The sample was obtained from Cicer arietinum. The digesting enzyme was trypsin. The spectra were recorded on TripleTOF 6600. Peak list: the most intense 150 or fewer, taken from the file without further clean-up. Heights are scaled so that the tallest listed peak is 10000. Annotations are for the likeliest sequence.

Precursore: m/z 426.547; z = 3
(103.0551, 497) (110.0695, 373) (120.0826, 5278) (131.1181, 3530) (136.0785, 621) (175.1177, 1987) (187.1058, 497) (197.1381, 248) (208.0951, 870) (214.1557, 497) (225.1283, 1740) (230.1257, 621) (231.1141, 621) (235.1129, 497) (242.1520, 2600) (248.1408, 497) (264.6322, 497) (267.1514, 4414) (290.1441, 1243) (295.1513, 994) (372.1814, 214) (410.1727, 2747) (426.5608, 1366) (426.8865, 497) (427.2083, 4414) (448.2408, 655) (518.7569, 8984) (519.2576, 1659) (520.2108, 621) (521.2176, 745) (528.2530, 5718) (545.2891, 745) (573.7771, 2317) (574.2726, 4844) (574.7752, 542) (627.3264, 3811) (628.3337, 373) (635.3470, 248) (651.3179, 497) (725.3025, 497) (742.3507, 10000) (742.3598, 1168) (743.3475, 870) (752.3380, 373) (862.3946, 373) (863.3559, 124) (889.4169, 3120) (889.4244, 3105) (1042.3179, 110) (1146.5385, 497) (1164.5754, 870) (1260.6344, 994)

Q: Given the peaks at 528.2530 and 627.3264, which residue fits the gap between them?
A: Between the peaks lies a gap of 99.0734, matching valine (V), for which the residue mass is 99.0684.

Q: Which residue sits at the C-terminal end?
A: R, that is, arginine.

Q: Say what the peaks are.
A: {"175.1177": "y1+", "290.1441": "y2+", "528.2530": "y4+", "264.6322": "y4++", "627.3264": "y5+", "742.3507": "y6+", "889.4169": "y7+", "518.7569": "y8++", "242.1520": "b2+", "651.3179": "b5+", "410.1727": "y3-NH3+", "1146.5385": "y9-H2O+", "573.7771": "y9-H2O++", "574.2726": "y9-NH3++", "225.1283": "b2-NH3+", "214.1557": "a2+", "110.0695": "immonium H", "120.0826": "immonium F", "519.2576": "y8++ M+1", "574.7752": "y9-NH3++ M+1", "628.3337": "y5+ M+1", "743.3475": "y6+ M+1"}

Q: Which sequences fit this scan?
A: LQFFDVTHDR
Confidence: 0.99

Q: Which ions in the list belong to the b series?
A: b2 and b5.